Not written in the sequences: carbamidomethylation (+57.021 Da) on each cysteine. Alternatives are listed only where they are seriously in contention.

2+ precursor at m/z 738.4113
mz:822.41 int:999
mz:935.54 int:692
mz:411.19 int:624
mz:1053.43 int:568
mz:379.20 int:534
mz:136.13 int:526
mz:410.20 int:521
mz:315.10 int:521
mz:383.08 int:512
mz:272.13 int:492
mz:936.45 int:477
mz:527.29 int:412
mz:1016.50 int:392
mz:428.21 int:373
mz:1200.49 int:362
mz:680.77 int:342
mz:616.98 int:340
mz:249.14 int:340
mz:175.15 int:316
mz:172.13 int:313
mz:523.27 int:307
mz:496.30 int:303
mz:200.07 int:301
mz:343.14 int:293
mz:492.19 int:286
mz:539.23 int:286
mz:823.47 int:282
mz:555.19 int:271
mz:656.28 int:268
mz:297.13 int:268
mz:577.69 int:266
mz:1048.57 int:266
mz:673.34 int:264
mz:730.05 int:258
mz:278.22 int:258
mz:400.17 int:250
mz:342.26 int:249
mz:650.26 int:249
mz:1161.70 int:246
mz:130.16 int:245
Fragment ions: y2 +MK (278.22) | y3 +T (379.20) | y4 +I (492.19) | y6 +GT (650.26) | y8 +TA (822.41) | y9 +I (935.54) | y10 +L (1048.57) | y11 +L (1161.70) | b2 +QA (200.07) | b3 +D (315.10) | b4 +L (428.21) | b3-H2O (297.13) | b4-H2O (410.20) | b4-NH3 (411.19) | b5-H2O (523.27) | a2 (172.13) | a4 (400.17) | y8 13C (823.47) | y9 13C (936.45)
Rank 1: QADLLITAGTITMK (0.99)
Modified residues: none
Formula: C64H114N16O21S
Bonds covered: 9 of 13
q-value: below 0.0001
From protein: NAD(P)H-quinone oxidoreductase subunit K (ndhK, Q10YT4)
Position in protein: 83-96
Taxon: Trichodesmium erythraeum
Neutral mass: 1474.808 Da
Order taken from the database: Q1-A2, T7-A8, G9-T10, M13-K14

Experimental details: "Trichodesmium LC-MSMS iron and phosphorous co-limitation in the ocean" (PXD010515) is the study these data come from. The material is from Trichodesmium erythraeum IMS101. Recorded for this sample: strain: IMS101. Digestion protease: trypsin. Note that the instrument was Orbitrap Fusion. The fragment scans are low resolution (about ±0.5 m/z).